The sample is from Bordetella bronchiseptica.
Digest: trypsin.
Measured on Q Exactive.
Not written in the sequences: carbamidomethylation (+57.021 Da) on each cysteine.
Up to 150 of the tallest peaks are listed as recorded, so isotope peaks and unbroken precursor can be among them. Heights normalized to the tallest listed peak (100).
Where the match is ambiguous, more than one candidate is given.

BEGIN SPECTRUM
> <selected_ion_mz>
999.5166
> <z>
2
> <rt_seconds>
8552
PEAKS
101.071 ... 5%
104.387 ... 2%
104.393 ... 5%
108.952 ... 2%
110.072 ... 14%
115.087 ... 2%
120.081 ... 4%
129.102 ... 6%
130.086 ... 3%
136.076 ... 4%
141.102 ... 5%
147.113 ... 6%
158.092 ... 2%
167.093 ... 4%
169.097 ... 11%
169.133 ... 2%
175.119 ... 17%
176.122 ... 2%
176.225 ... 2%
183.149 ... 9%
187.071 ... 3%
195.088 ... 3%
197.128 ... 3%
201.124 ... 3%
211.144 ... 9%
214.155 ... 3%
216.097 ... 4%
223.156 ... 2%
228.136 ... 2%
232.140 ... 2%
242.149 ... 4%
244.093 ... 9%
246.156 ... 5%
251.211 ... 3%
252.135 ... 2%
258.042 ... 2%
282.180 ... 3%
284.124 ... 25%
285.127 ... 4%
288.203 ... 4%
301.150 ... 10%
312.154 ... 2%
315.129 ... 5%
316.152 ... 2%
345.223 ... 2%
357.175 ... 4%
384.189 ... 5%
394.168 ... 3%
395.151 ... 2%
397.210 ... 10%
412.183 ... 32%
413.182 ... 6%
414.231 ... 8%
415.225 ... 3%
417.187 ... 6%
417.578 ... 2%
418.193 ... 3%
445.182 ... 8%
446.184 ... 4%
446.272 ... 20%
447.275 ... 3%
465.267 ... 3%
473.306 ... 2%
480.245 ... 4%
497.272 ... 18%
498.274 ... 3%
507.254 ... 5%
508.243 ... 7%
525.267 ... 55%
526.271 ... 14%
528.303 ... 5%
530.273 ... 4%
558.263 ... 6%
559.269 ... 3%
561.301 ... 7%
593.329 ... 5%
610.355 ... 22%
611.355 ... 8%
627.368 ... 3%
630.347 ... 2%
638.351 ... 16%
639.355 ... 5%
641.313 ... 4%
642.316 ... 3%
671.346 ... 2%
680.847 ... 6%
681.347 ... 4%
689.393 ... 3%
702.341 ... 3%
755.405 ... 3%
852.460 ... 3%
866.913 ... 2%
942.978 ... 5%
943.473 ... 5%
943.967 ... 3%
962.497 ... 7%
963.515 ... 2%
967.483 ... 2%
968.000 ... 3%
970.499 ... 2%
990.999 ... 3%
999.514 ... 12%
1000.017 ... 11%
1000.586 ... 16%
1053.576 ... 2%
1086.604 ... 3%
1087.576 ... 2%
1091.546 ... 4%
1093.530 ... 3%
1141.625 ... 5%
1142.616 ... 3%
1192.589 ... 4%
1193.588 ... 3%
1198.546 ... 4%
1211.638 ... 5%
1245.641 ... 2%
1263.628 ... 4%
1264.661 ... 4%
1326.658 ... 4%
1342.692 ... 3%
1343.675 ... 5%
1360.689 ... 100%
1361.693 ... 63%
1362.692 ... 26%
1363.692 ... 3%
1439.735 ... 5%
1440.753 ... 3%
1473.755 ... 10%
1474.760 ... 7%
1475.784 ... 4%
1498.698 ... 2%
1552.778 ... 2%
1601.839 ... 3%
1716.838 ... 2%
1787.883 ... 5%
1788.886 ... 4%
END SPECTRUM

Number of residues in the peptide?
Residues: 18.

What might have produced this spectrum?
IPADQLPATECLKDTVAR (confidence 99%)

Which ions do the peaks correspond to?
Imm-Q	101.07
internal-PA-28	141.10
y_1-17	158.09
internal-PA	169.10
y_1	175.12
y_1 M+1	176.12
a_2	183.15
internal-AD	187.07
internal-TV	201.12
b_2	211.14
internal-QL-28	214.16
internal-DQ-28	216.10
internal-QL	242.15
internal-DQ	244.09
y_2	246.16
b_3	282.18
internal-PAD	284.12
internal-PAD M+1	285.13
internal-ADQ	315.13
internal-DTV	316.15
y_3	345.22
internal-DQL	357.18
b_4	397.21
internal-PADQ	412.18
internal-PADQ M+1	413.18
y_4	446.27
y_4 M+1	447.28
a_5	497.27
a_5 M+1	498.27
b_5-18	507.25
b_5-17	508.24
b_5	525.27
b_5 M+1	526.27
y_5	561.30
a_6	610.36
a_6 M+1	611.36
b_6	638.35
b_6 M+1	639.36
y_12^2	680.85
y_12^2 M+1	681.35
y_6	689.39
y_17^2	942.98
y_17^2 M+1	943.47
y_17^2 M+2	943.97
y_8	962.50
precursor-17^2	991.00
precursor^2	999.51
precursor^2 M+1	1000.02
y_9	1091.55
y_10	1192.59
y_10 M+1	1193.59
y_11-18	1245.64
y_11	1263.63
y_12-18	1342.69
y_12-17	1343.68
y_12	1360.69
y_12 M+1	1361.69
y_12 M+2	1362.69
y_12 M+3	1363.69
y_13	1473.76
y_13 M+1	1474.76
b_14	1552.78
y_14	1601.84
y_15	1716.84
y_16	1787.88
y_16 M+1	1788.89